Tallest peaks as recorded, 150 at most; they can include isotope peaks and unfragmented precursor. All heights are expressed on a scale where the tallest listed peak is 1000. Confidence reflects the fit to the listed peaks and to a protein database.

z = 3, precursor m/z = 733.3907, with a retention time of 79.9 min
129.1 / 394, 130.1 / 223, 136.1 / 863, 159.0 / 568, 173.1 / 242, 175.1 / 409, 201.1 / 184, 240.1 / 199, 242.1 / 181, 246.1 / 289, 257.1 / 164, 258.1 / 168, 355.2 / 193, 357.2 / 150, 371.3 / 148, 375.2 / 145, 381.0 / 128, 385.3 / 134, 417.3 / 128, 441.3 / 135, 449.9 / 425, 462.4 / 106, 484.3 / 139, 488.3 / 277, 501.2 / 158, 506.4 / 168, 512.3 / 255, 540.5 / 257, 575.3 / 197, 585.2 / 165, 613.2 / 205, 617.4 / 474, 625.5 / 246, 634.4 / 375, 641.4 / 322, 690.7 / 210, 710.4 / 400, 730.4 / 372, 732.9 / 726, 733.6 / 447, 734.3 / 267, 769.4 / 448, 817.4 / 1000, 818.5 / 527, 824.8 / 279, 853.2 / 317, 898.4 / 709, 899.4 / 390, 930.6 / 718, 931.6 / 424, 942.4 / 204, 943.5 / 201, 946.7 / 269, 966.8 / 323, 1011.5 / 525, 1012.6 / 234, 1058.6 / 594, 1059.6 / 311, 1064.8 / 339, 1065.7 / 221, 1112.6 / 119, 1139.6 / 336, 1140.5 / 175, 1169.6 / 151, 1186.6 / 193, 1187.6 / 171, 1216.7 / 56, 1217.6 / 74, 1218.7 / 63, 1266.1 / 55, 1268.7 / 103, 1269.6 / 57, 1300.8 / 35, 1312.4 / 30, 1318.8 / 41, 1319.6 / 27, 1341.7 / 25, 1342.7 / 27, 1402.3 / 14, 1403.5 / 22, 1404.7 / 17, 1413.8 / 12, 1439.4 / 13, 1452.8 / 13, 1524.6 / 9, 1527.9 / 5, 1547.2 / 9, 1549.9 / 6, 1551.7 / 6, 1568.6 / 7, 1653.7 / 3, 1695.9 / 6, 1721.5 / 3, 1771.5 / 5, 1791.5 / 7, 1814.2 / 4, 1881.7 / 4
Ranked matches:
#1 NRQLEQELQQLSLELEAR picked at isotope +1 (very likely, 90%)
PTMs: none | Elemental formula: C92H157N29O33 | Bond coverage: 15 of 17
Fragment annotation:
136.1  b2^2+
175.1  y1
246.1  y2
357.2  y3-H2O
371.3  a3
375.2  y3
385.3  b6^2+
449.9  b7^2+
488.3  y4
506.4  b8^2+
512.3  b4
617.4  y5
625.5  b10-H2O^2+
634.4  b10^2+
641.4  b5
730.4  y6
769.4  b6
817.4  y7
818.5  y7 13C
898.4  b7
899.4  b7 13C
930.6  y8
931.6  y8 13C
1011.5  b8
1012.6  b8 13C
1058.6  y9
1059.6  y9 13C
1139.6  b9
1140.5  b9 13C
1169.6  y10-NH3
1186.6  y10
1187.6  y10 13C

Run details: The sample was obtained from Mus musculus. Sample details: strain: TX1072 female embryonic stem cell line or derived clone; material: embryonic stem cell nuclear extract; extract: anti-FLAG immunoprecipitation, on-bead digest. Proteins were cut into peptides with trypsin. The mass spectrometer used was Orbitrap Fusion, with HCD as the fragmentation method. Fragment masses are of low resolution, good to about 0.5 m/z.